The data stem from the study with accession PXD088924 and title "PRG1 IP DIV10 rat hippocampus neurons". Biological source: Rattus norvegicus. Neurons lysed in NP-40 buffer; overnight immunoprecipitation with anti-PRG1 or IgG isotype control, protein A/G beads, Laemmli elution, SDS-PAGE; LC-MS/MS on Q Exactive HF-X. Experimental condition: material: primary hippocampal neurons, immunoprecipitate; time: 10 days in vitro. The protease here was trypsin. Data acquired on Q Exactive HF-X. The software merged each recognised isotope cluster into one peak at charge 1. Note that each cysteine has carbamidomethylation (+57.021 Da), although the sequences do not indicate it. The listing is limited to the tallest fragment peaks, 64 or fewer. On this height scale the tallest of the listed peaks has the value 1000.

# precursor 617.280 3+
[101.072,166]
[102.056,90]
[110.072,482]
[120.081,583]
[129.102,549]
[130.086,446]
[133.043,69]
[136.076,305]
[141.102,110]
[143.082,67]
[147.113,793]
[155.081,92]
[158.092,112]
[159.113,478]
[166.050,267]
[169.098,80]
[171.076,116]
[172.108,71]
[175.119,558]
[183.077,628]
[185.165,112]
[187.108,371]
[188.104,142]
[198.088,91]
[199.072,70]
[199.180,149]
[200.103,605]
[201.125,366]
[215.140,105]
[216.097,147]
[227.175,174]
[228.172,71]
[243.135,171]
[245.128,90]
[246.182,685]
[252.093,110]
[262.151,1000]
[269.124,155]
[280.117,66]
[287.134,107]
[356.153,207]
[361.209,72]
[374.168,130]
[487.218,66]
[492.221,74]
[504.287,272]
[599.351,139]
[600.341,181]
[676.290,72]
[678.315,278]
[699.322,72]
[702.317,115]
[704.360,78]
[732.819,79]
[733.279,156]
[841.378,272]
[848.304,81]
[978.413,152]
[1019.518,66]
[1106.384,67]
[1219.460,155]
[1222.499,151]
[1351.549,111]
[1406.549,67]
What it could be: {"AQSVLEEDHYGMEDVK": "99%"}
Chemical formula: C78H120N20O30S
Calculated monoisotopic mass: 1848.8200 Da
Backbone bonds with an ion: 10 of 15
Source protein: Lon protease homolog, mitochondrial (Lonp1, Q924S5)
Fragment ions: [(101.07, "imm. Q"), (102.06, "imm. E"), (110.07, "imm. H"), (129.10, "y_1-H2O"), (130.09, "y_1-NH3"), (136.08, "imm. Y"), (147.11, "y_1"), (172.11, "a_2"), (183.08, "b_2-NH3"), (200.10, "b_2"), (228.17, "y_2-H2O"), (246.18, "y_2"), (269.12, "b_3-H2O"), (287.13, "b_3"), (361.21, "y_3"), (678.32, "y_6"), (732.82, "y_12^2"), (841.38, "y_7"), (1222.50, "y_10"), (1351.55, "y_11")]